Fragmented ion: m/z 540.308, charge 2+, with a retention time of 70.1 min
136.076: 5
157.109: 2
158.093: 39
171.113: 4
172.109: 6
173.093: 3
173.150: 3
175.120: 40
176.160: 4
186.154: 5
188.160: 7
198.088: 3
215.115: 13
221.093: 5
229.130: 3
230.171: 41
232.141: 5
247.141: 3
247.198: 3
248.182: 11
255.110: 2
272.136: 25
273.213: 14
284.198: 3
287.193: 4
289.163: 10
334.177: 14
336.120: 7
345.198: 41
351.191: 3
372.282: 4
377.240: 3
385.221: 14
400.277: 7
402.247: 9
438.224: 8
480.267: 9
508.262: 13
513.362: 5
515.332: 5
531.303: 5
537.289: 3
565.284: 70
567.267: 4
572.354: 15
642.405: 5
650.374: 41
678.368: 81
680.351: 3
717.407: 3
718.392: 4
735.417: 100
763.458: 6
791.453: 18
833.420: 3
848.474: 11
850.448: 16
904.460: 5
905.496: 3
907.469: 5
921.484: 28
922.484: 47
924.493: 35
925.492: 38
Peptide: [+229.1629]-DYGLLGGR
Probability correct: 99%
Alternatives: n/a
Calculated mass: 1078.5974 Da | Matched intensity: 68% | Bonds covered: 7 of 7 | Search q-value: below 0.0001 | From protein: Hyaluronan and proteoglycan link protein 2 (Hapln2, Q9ESM3) | Location: 94-101 | Taxon: Mus musculus | Measured neutral mass: 1078.601 Da | Residues the ladder does not order: none
Marked peaks: 175.120 (y1); 232.141 (y2); 289.163 (y3); 402.247 (y4); 515.332 (y5); 572.354 (y6); 735.417 (y7); 345.198 (b1); 508.262 (b2); 565.284 (b3); 678.368 (b4); 791.453 (b5); 848.474 (b6); 905.496 (b7); 157.109 (y1-H2O); 158.093 (y1-NH3); 215.115 (y2-NH3); 272.136 (y3-NH3); 385.221 (y4-NH3); 718.392 (y7-NH3); 480.267 (a2); 537.289 (a3); 650.374 (a4); 763.458 (a5); 531.303 (p-H2O^2); 171.113 (internal GL); 221.093 (internal YG); 284.198 (internal GLL); 334.177 (internal YGL); 136.076 (imm(Y)); 230.171 (cleaved tag)

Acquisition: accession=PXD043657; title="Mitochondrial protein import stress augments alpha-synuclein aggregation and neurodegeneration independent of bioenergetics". The sample is from Mus musculus. Conditions of this sample: material: spinal cord, Triton X-100 insoluble fraction; extract: 0.5% Triton X-100 insoluble fraction. The digest was prepared with trypsin. Acquisition was done on Orbitrap Fusion Lumos.